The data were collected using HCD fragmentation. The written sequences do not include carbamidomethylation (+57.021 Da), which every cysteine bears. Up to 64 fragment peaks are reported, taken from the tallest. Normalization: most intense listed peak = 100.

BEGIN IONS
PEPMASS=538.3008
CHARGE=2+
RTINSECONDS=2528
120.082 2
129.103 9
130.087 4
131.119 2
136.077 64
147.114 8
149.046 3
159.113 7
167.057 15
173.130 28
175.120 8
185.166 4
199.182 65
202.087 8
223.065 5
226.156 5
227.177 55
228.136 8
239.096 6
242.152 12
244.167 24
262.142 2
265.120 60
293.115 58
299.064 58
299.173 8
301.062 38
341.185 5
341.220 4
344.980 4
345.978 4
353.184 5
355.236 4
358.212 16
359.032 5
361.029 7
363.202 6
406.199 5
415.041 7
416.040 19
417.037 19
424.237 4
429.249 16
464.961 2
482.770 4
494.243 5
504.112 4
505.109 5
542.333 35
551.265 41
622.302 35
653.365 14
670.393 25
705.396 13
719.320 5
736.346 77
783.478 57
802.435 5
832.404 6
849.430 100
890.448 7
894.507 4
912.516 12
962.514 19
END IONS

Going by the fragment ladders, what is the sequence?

The precursor at m/z 538.3008 with charge 2+ has a neutral mass of 1074.587 Da.

y ions: C-terminus first, starting mass water plus a proton (19.018):
y1 175.120: +156.102 = R
y3 363.202: +188.082 = a gap consistent with S + T
y4 494.243: +131.041 = M
y5 551.265: +57.022 = G
y6 622.302: +71.037 = A
y7 736.346: +114.044 = N
y8 849.430: +113.084 = L/I
y9 962.514: +113.084 = L/I
Interval from the last y ion to the full peptide (MH+): 113.08 = L/I

That gives LLLNAGM(188.082 Da)R; these steps do not settle the rest. L is written for L/I.

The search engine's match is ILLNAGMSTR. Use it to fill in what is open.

188.082 Da is ST, whose residues add up to 188.080.
The peptide's calculated mass is 1074.586 Da.

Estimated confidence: 0.90
Annotated peaks: 849.430 [y8], 736.346 [y7], 199.182 [a2], 227.177 [b2], 551.265 [y5], 622.302 [y6], 962.514 [y9], 299.173 [int LNA], 175.120 [y1], 832.404 [y8-NH3], 363.202 [y3], 494.243 [y4], 719.320 [y7-NH3], 341.220 [int LLN]
Likely interfering peptide: YELQLANPK [z=2] - 147.114 [y1], 244.167 [y2], 293.115 [b2], 358.212 [y3], 406.199 [b3], 429.249 [y4], 542.333 [y5], 670.393 [y6], 783.478 [y7], 912.516 [y8]